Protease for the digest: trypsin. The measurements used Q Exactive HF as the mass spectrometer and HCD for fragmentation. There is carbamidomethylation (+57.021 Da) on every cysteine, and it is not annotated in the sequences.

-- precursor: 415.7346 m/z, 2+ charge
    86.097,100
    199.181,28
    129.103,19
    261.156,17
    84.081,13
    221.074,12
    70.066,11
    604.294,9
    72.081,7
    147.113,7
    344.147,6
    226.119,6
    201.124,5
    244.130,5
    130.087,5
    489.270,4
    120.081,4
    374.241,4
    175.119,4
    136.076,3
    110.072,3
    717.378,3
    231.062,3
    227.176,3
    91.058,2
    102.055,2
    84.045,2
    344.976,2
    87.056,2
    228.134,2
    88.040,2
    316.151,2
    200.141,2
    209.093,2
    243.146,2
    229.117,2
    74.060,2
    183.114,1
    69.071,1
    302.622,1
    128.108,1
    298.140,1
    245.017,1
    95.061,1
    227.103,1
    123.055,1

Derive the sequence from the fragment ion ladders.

With m/z 415.7346 and charge 2+, the precursor has a neutral mass of 829.455 Da.

y-ion series, C-terminus onward, starting at 19.018 (water plus a proton):
y1 147.113: +128.095 = K
y2 261.156: +114.043 = N
y3 374.241: +113.085 = L/I
y4 489.270: +115.029 = D
y5 604.294: +115.024 = D
y6 717.378: +113.084 = L/I
Between the last y ion and the whole peptide (MH+): 113.08 = L/I

LIDDINK, calculated mass 829.455 Da, is the peptide that was matched. Telling L from I takes more than these masses.

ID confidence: 99%
Ions assigned: immonium K-17 84.081, immonium L/I 86.097, immonium N 87.056, immonium D 88.040, y1-18 129.103, y1-17 130.087, y1 147.113, a2 199.181, int IN-28 200.141, int ID-28 201.124, b2 227.176, int IN 228.134, int ID 229.117, int DD 231.062, y2-18 243.146, y2-17 244.130, y2 261.156, int IDD 344.147, y3 374.241, y4 489.270, y5 604.294, y6 717.378